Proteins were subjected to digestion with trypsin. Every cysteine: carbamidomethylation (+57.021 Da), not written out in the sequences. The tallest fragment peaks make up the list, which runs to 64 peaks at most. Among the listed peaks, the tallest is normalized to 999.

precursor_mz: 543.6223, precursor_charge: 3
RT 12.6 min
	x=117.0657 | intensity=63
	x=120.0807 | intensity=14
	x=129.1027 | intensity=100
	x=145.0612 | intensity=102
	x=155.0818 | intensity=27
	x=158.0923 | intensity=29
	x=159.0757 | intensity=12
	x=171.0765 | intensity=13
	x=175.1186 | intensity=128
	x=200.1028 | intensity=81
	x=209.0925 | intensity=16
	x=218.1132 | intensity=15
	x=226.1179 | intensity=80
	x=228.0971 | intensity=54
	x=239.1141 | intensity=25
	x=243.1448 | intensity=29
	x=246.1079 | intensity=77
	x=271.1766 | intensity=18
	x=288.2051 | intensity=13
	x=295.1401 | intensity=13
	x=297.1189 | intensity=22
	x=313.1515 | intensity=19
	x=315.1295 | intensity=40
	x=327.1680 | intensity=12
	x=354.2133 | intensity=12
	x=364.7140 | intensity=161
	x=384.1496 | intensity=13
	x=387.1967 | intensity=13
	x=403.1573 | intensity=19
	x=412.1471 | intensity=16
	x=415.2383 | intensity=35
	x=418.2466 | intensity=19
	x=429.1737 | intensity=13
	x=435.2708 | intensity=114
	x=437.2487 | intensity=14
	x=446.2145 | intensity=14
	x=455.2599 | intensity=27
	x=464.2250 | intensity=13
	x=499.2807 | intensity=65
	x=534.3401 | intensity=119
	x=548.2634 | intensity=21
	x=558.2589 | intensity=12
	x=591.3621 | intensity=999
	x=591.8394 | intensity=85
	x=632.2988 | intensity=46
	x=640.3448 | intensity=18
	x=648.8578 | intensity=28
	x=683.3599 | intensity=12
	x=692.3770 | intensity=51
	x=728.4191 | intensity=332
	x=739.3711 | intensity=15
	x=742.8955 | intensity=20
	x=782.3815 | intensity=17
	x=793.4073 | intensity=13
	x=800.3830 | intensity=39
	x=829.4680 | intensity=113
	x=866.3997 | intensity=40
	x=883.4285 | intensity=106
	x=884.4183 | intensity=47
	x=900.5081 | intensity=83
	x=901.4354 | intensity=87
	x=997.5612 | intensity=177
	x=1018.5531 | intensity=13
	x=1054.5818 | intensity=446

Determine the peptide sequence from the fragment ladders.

The 3+ precursor ion, m/z 543.6223, has neutral mass 1627.845 Da.

We read the y series from the C-terminus, starting from water plus a proton (19.018):
y1 175.1186: +156.1008 = R
y2 288.2051: +113.0865 = L/I
y3 435.2708: +147.0657 = F
y4 534.3401: +99.0693 = V
y5 591.3621: +57.0220 = G
y6 728.4191: +137.0570 = H
y7 829.4680: +101.0489 = T
y8 900.5081: +71.0401 = A
y9 997.5612: +97.0531 = P
y10 1054.5818: +57.0206 = G
Last y ion to MH+: 574.27 = an unread stretch

b series from the N-terminal end, starting value H+ (1.007):
b2 145.0612: +144.0539 = possibly G + S
b3 246.1079: +101.0467 = T
b? 632.2988: +386.1909 = an unread stretch
b? 800.3830: +168.0842 = possibly A + P
b? 901.4354: +101.0524 = T

Given the precursor mass, the b ion at 246.1079 and the y ion at 1054.5818 break bonds that are 329.17 apart: an unread stretch

Result: <gap 144.0539>T<gap 329.17>GPATHGVFLR, incomplete where a mass is shown. Any L could be I.

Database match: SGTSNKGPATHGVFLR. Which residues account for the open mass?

SG weighs 144.053, for the gap of 144.0539.
SNK weighs 329.170, for the gap of 329.17.
Peptide mass: 1627.843 Da (calculated).

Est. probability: 0.99
Matched peaks:
a2	117.0657
immonium F	120.0807
b2	145.0612
internal GP	155.0818
y1-NH3	158.0923
internal GT	159.0757
y1	175.1186
a3	218.1132
internal GPA	226.1179
b3-H2O	228.0971
internal TH	239.1141
internal NK	243.1448
b3	246.1079
y2-NH3	271.1766
y2	288.2051
b4-H2O	315.1295
internal GPAT	327.1680
internal KGPA	354.2133
y6 2+	364.7140
internal SNKG	387.1967
y7 2+	415.2383
y3-NH3	418.2466
b5-H2O	429.1737
y3	435.2708
internal PATHG	464.2250
y9 2+	499.2807
y4	534.3401
b12 2+	548.2634
b6-NH3	558.2589
y5	591.3621
y11 2+	591.8394
b7	632.2988
y12-NH3 2+	640.3448
y12 2+	648.8578
y13 2+	692.3770
y6	728.4191
y14 2+	742.8955
b9-H2O	782.3815
b9	800.3830
y7	829.4680
b10-H2O	883.4285
b10-NH3	884.4183
y8	900.5081
b10	901.4354
y9	997.5612
y10	1054.5818